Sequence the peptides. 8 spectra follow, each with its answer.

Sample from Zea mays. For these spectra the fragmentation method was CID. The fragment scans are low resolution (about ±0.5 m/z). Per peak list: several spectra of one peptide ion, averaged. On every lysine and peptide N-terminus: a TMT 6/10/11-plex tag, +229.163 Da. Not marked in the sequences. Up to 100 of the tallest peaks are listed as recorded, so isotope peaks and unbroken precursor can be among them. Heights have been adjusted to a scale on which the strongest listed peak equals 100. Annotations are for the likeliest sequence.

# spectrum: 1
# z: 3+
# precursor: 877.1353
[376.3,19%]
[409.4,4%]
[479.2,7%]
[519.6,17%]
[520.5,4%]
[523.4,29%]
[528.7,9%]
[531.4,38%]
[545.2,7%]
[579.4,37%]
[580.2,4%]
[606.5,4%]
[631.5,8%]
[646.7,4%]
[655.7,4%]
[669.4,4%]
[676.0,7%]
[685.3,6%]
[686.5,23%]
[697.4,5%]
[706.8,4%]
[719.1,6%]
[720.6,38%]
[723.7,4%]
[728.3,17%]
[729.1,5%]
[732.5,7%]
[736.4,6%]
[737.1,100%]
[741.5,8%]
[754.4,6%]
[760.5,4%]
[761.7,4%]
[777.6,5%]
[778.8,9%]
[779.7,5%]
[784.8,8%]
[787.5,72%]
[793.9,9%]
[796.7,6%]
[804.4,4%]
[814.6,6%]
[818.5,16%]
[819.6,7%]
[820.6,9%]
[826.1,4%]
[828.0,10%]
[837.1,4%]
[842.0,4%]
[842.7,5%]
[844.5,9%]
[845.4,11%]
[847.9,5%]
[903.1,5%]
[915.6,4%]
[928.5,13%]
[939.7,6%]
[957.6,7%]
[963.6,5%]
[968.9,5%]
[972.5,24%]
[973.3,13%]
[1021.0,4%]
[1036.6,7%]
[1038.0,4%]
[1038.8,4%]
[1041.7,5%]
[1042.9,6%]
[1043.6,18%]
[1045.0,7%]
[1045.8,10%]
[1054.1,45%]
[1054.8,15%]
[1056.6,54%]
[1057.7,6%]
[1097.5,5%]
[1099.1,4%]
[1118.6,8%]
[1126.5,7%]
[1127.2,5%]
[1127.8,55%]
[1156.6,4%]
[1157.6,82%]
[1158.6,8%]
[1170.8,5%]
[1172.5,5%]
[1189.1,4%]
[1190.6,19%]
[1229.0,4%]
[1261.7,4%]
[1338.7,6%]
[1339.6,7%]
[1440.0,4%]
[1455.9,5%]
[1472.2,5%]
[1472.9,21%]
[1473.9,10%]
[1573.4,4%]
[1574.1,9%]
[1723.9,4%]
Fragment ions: 376.3: y1, 523.4: y2, 531.4: b3, 579.4: b9^2, 669.4: y3-NH3, 686.5: y3, 720.6: b12^2, 737.1: y10^2, 741.5: b5, 778.8: y11-NH3^2 or y11-H2O^2, 787.5: y11^2, 793.9: b13^2, 814.6: y4, 828.0: y12-H2O^2, 837.1: y12^2, 928.5: y5, 957.6: b7, 972.5: b16^2, 1043.6: y6, 1054.1: b17^2, 1056.6: b8, 1057.7: b8 13C, 1127.8: b18^2, 1157.6: b9, 1158.6: b9 13C, 1190.6: y7, 1261.7: y8, 1440.0: b12, 1472.9: y10, 1473.9: y10 13C
Suggested sequence: TTVPLDTVTPNAFDNQYFK - 0.99
Formula: C115[13C]8H187N25[15N]2O36 | Matched intensity: 64%

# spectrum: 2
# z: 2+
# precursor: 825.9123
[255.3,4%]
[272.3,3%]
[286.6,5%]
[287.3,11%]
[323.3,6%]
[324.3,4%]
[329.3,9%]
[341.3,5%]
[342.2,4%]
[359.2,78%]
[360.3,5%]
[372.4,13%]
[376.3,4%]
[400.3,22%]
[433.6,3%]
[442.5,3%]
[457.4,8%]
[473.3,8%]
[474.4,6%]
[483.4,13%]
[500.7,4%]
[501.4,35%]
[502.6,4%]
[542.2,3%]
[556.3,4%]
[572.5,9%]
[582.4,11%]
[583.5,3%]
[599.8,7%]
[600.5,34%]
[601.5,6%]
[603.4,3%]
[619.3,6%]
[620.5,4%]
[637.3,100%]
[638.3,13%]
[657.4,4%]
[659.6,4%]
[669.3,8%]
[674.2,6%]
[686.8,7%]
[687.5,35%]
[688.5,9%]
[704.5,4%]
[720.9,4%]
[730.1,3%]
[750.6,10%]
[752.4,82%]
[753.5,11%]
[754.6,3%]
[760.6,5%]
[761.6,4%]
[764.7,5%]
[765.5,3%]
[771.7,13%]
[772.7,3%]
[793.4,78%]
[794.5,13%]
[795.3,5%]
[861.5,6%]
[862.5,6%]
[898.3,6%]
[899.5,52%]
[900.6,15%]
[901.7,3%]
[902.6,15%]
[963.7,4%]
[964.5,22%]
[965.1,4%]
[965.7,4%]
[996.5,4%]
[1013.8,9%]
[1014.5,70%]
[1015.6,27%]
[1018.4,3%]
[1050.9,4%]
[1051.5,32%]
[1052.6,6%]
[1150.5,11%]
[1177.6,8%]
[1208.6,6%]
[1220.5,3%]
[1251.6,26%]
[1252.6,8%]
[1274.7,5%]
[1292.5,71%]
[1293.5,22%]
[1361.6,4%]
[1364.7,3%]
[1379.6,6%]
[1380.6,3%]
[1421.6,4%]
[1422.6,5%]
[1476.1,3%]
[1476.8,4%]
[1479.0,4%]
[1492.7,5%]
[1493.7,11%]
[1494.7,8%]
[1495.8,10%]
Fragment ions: 255.3: y2-NH3, 272.3: y2, 287.3: b1, 341.3: y3-H2O, 359.2: y3, 360.3: y3 13C, 372.4: a2, 400.3: b2, 473.3: a3, 483.4: b3-H2O, 501.4: b3, 572.5: a4, 582.4: b4-H2O, 583.5: b4-H2O 13C, 600.5: b4, 601.5: b4 13C, 619.3: y5-H2O, 637.3: y5, 638.3: y5 13C, 669.3: b5-H2O, 687.5: b5, 688.5: b5 13C, 752.4: y6, 753.5: y6 13C, 899.5: b7, 900.6: b7 13C, 964.5: y8, 1014.5: b8, 1015.6: b8 13C, 1051.5: y9, 1052.6: y9 13C, 1150.5: y10, 1177.6: b9, 1251.6: y11, 1252.6: y11 13C, 1274.7: b10-H2O, 1364.7: y12, 1476.8: b12
Suggested sequence: GITVSPDDYDSPR - 0.99
Formula: C68[13C]4H112N17[15N]O26 | Matched intensity: 63%

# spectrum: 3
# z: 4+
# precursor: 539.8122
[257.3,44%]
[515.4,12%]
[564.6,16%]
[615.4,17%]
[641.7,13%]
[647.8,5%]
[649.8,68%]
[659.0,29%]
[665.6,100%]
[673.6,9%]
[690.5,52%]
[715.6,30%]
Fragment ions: 257.3: y2^2, 515.4: b7^2 or a3, 564.6: y7^2, 649.8: b9-H2O^2, 659.0: b9^2, 665.6: y9^2, 690.5: b4, 715.6: b10^2
Suggested sequence: IVTFHSDWTLLTHK - 0.90
Formula: C96[13C]8H160N22[15N]2O25 | Matched intensity: 89%

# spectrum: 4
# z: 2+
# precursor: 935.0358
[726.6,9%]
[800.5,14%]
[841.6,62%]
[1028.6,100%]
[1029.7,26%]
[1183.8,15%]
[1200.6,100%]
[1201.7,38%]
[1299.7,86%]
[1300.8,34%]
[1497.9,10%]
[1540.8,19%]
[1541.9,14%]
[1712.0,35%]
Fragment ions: 726.6: b5, 800.5: y7, 841.6: b6, 1028.6: y9, 1029.7: y9 13C, 1200.6: y11, 1201.7: y11 13C, 1299.7: y12, 1300.8: y12 13C, 1540.8: y14, 1541.9: y14 13C
Suggested sequence: VQIVGDDLLVTNPTR - 0.90
Formula: C79[13C]4H142N21[15N]O26 | Matched intensity: 89%

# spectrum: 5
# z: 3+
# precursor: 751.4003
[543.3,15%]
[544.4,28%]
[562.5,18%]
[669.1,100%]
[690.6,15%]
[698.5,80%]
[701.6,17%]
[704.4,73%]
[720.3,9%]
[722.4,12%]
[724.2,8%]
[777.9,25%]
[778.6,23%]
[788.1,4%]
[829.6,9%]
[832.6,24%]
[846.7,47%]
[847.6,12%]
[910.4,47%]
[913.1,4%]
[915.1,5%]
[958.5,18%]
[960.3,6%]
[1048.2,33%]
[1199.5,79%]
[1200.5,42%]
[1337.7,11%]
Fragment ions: 543.3: y3-H2O, 544.4: y3-NH3, 669.1: b9^2, 698.5: y4, 704.4: b10^2, 777.9: b11^2, 846.7: b12^2, 910.4: b13^2, 1199.5: b8, 1200.5: b8 13C
Suggested sequence: WPSEVELEHAFHQGK - 0.90
Formula: C98[13C]8H156N24[15N]2O28 | Matched intensity: 70%

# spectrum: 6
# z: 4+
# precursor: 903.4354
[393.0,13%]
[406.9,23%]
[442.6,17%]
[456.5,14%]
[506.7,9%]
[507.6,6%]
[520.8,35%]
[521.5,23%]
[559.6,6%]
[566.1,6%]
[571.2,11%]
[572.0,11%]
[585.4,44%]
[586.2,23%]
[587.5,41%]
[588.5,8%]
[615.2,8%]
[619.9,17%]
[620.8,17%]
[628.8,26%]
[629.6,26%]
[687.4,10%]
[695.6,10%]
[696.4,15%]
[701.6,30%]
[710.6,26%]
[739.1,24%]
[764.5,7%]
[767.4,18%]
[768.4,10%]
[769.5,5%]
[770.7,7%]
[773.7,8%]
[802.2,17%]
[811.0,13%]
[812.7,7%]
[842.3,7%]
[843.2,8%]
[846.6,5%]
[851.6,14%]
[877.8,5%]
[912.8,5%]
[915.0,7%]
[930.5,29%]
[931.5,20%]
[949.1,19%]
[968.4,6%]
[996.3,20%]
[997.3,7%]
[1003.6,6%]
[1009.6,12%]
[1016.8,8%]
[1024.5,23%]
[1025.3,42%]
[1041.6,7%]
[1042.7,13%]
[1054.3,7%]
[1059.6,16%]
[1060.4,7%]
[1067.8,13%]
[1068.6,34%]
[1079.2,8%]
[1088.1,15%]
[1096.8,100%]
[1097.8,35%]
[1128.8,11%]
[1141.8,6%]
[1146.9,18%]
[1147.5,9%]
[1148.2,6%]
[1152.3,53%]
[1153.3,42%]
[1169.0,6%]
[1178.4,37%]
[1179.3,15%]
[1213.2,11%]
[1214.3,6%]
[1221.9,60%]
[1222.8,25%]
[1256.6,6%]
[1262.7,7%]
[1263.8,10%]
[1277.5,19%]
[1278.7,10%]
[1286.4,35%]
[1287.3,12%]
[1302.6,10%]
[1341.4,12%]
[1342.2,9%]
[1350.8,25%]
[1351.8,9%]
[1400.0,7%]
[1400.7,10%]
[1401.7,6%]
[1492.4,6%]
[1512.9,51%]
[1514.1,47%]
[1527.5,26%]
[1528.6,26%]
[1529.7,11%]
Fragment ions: 406.9: b3^2, 456.5: b4^2, 520.8: b5^2, 559.6: a1, 585.4: b6^2, 587.5: b1, 588.5: b1 13C, 628.8: b7^2, 695.6: b15^3, 710.6: y8 or b8^2, 739.1: b9^2, 764.5: y16^2, 767.4: y9, 768.4: y9 13C, 811.0: b11^2, 812.7: b3, 842.3: y17^2, 930.5: y10, 931.5: y10 13C, 949.1: b22^3, 996.3: y20^2, 1024.5: y21^2, 1041.6: y11-H2O, 1042.7: b15^2, 1059.6: y11, 1060.4: y11 13C, 1096.8: y23^2, 1141.8: a6, 1169.0: y24-H2O^2, 1178.4: y24^2, 1221.9: y25^2, 1256.6: b7, 1286.4: y26^2, 1302.6: y14, 1341.4: b21^2, 1350.8: y27^2, 1512.9: y30^2, 1527.5: y16, 1528.6: y16 13C
Suggested sequence: KPQVEESYGSGYGSRPQGGEEYGSGGGGYGR - 0.99
Formula: C149[13C]8H234N42[15N]2O54 | Matched intensity: 50%

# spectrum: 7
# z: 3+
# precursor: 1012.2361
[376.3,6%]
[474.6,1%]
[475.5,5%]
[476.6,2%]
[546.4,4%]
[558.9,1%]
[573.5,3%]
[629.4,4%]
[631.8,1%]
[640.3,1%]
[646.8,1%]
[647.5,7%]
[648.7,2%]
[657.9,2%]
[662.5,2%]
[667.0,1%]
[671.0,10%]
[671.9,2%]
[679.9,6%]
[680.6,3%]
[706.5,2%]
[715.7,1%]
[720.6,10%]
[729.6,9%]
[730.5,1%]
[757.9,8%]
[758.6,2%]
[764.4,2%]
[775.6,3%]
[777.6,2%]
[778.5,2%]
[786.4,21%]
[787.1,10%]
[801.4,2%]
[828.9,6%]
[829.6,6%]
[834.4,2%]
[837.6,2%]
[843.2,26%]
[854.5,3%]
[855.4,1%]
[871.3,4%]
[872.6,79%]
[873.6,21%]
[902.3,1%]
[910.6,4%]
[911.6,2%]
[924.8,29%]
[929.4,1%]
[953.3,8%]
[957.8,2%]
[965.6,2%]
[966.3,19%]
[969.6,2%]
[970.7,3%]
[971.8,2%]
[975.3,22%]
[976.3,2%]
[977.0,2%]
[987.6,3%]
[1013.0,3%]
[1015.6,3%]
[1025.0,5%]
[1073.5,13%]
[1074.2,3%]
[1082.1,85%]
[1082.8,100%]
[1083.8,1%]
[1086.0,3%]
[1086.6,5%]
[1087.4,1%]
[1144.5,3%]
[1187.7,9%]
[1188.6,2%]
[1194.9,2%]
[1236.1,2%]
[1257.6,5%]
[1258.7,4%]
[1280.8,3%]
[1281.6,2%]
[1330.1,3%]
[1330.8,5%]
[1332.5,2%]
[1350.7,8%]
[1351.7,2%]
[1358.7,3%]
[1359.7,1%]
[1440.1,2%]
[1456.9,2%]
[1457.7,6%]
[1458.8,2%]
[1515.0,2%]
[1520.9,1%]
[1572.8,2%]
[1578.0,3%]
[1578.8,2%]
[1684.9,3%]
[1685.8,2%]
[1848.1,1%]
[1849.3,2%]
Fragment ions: 376.3: y1, 475.5: y2, 476.6: y2 13C, 546.4: y3, 647.5: y4, 648.7: y4 13C, 671.0: b10-H2O^2, 679.9: b10^2, 720.6: b11-H2O^2, 729.6: b11^2, 757.9: b12^2, 775.6: y5, 786.4: b13^2, 843.2: b14^2, 854.5: y6-H2O, 855.4: y6-H2O 13C, 872.6: y6, 873.6: y6 13C, 924.8: b15^2, 966.3: b16-H2O^2, 969.6: y7-H2O, 975.3: b16^2, 987.6: y7, 1073.5: b18-H2O^2 or b18-NH3^2, 1082.1: b18^2, 1086.6: y8, 1187.7: y9, 1188.6: y9 13C, 1280.8: b22^2, 1330.1: b23^2, 1350.7: y10, 1351.7: y10 13C, 1358.7: b10, 1359.7: b10 13C, 1515.0: b12, 1520.9: y12, 1578.0: y13, 1578.8: y13 13C, 1684.9: b14, 1685.8: b14 13C
Suggested sequence: RLSTNQNTLTVGGLYTVDPQTAVK - 0.99
Formula: C127[13C]8H226N34[15N]2O42 | Matched intensity: 64%

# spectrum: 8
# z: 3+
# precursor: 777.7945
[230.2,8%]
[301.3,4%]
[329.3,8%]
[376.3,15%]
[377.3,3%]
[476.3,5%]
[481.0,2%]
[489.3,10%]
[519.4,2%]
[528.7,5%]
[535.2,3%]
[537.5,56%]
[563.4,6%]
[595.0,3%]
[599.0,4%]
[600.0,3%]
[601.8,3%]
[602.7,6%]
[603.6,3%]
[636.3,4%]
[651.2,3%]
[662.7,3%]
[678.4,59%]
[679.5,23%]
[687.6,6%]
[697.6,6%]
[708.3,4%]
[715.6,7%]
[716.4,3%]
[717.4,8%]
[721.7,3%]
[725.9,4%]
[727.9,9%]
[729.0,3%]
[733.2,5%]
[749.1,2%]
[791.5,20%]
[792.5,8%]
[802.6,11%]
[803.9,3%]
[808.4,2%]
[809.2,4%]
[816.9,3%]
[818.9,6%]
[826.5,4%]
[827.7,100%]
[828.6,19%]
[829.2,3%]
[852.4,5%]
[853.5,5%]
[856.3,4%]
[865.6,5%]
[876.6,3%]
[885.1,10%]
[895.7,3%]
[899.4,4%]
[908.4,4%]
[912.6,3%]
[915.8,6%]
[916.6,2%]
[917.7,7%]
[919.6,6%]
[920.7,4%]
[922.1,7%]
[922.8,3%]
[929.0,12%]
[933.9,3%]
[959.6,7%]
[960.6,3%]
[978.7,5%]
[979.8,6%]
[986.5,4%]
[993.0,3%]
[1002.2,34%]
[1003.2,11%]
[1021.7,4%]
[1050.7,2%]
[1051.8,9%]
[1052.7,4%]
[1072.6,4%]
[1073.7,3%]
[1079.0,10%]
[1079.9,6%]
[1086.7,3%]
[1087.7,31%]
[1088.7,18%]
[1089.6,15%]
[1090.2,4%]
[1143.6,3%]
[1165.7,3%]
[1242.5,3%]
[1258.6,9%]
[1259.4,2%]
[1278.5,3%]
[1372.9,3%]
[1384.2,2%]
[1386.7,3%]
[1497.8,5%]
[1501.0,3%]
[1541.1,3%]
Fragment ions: 301.3: a1, 329.3: b1, 376.3: y1, 377.3: y1 13C, 476.3: b2, 489.3: y2, 563.4: b3, 595.0: y8^2, 678.4: b4, 679.5: b4 13C, 697.6: y4-H2O, 715.6: y4, 716.4: y4 13C, 791.5: b5, 792.5: b5 13C, 802.6: y5, 827.7: y13^2, 865.6: b14^2, 885.1: y14^2, 917.7: y6, 922.1: b15^2, 929.0: y15^2, 959.6: b7, 960.6: b7 13C, 978.7: b16^2, 1002.2: y16^2, 1072.6: b8, 1258.6: b10, 1259.4: b10 13C, 1372.9: y10
Suggested sequence: VFSDLPALADRDSILLK - 0.99
Formula: C101[13C]8H181N23[15N]2O30 | Matched intensity: 49%